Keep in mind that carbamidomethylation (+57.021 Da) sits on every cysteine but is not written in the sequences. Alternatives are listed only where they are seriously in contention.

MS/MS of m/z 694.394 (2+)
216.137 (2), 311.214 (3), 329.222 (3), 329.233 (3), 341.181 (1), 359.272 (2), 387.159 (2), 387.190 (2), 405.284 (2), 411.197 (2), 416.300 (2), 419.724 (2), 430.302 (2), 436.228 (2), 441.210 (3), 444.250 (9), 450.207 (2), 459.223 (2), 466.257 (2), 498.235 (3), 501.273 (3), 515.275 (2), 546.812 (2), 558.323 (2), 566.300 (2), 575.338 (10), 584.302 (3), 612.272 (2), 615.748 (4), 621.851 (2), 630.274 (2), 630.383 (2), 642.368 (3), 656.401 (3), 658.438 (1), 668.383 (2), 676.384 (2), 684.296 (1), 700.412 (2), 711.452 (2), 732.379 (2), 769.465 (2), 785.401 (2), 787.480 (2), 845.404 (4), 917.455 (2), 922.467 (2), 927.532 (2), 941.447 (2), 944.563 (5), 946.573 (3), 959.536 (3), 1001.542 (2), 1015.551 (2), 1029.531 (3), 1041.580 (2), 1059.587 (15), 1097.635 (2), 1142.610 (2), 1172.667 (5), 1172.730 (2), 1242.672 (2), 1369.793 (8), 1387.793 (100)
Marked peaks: 359.272 y3 +LVK, 430.302 y4 +A, 944.563 y9, 1059.587 y10 +D, 1172.667 y11 +L, 216.137 b2 +SK, 329.222 b3 +L, 444.250 b4 +D, 501.273 b5 +G, 845.404 b8 +TEN, 1029.531 b10 +IA, 515.275 b10++, 1142.610 b11 +L, 769.465 y7-NH3, 927.532 y9-NH3, 1041.580 y10-H2O, 642.368 y12-NH3++, 311.214 b3-H2O, 584.302 b6-H2O, 941.447 b9-NH3, 1001.542 a10, 1387.793 parent, 387.190 internal LDGT
Matches:
* SKLDGTENIALVK: 0.99
Mods: none
Matched intensity: 65%
Bond coverage: 8 of 12
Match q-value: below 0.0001
Observed mass: 1386.773 Da

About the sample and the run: Organism(s): Arabidopsis thaliana. Seedling proteins extracted in sucrose/Tris buffer, anti-GFP magnetic bead immunoprecipitation, DTT reduction, iodoacetamide alkylation, trypsin digestion; Easy-nLC 1200 coupled to timsTOF Pro LC-MS/MS. Conditions of this sample: material: seedlings; time: 10 days; extract: anti-GFP immunoprecipitation. The sample was digested using trypsin. Data were collected with CID fragmentation on timsTOF Pro.